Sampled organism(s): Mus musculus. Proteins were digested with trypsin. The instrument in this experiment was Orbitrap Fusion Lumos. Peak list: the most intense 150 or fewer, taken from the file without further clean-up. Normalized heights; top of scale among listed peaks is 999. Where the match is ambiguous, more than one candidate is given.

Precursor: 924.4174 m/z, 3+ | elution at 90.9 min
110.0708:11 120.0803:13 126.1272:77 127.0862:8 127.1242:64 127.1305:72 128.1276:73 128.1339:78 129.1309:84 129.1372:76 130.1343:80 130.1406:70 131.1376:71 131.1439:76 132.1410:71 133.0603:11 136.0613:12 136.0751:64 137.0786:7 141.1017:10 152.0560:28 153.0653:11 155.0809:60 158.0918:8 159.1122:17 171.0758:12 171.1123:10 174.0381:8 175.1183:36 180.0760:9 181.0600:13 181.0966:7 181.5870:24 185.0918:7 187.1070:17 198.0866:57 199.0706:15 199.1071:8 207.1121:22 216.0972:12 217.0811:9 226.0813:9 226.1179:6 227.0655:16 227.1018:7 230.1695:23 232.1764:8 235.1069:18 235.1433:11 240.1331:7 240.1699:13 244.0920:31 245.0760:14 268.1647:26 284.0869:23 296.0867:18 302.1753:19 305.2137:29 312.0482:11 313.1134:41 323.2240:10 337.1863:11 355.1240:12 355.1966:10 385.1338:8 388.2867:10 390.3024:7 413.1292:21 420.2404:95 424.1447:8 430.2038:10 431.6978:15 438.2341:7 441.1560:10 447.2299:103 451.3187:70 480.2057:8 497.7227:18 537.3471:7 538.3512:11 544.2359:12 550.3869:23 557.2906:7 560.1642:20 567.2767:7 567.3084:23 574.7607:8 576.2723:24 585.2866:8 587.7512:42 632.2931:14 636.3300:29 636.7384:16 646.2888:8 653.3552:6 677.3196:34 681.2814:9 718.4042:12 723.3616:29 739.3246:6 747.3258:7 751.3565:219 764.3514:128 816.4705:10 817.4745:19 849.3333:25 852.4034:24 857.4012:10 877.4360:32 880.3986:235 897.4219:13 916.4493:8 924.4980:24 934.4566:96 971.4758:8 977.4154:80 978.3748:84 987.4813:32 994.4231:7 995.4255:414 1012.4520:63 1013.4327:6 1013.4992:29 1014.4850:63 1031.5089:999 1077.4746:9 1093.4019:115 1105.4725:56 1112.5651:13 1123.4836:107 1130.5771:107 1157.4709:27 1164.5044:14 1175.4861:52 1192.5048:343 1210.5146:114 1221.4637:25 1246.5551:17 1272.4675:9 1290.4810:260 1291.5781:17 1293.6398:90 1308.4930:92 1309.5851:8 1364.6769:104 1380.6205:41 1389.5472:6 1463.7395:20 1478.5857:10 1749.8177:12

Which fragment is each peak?
175.1183: y1, 447.2299: y4, 576.2723: y5, 677.3196: y6, 764.3514: y7, 877.4360: y8, 934.4566: y9, 1031.5089: y10, 1130.5771: y11, 1293.6398: y12, 1364.6769: y13, 1463.7395: y14, 420.2404: b1, 567.3084: b2, 849.3333: b4, 978.3748: b5, 1093.4019: b6, 1221.4637: b7, 1308.4930: b8, 1478.5857: b10, 158.0918: y1-NH3, 430.2038: y4-NH3, 747.3258: y7-NH3, 916.4493: y9-H2O, 1013.4992: y10-H2O, 1014.4850: y10-NH3, 1112.5651: y11-H2O, 636.3300: b3-H3PO4, 751.3565: b4-H3PO4, 880.3986: b5-H3PO4, 995.4255: b6-H3PO4, 1123.4836: b7-H3PO4, 1210.5146: b8-H3PO4, 1290.4810: b8-H2O, 1309.5851: b9-H3PO4, 1389.5472: b9-H2O, 1380.6205: b10-H3PO4, 127.0862: internal PG-CO, 155.0809: internal PG, 159.1122: internal SV-CO, 171.1123: internal VA, 187.1070: internal SV, 198.0866: internal QS-H2O, 207.1121: internal AY-CO, 216.0972: internal QS, 217.0811: internal DE-CO, 227.0655: internal DE-H2O, 235.1069: internal AY, 244.0920: internal DQ, 245.0760: internal DE, 268.1647: internal PGI, 355.1966: internal PGIS, 585.2866: internal PGISTE, 120.0803: F immonium, 136.0751: Y immonium, 305.2137: cleaved tag, 126.1272: reporter, 127.1242: reporter, 127.1305: reporter, 128.1276: reporter, 128.1339: reporter, 129.1309: reporter, 129.1372: reporter, 130.1343: reporter, 130.1406: reporter, 131.1376: reporter, 131.1439: reporter, 132.1410: reporter, 137.0786: Y immonium M+1

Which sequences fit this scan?
1. [+304.2071]-DFS[+79.9663]DEDQSVAYVPGISTEGNTR (high)

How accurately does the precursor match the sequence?
Referenced to the computed m/z of 924.4171, the error is +0.3 ppm.

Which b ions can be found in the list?
b1, b2, b4, b5, b6, b7, b8 and b10.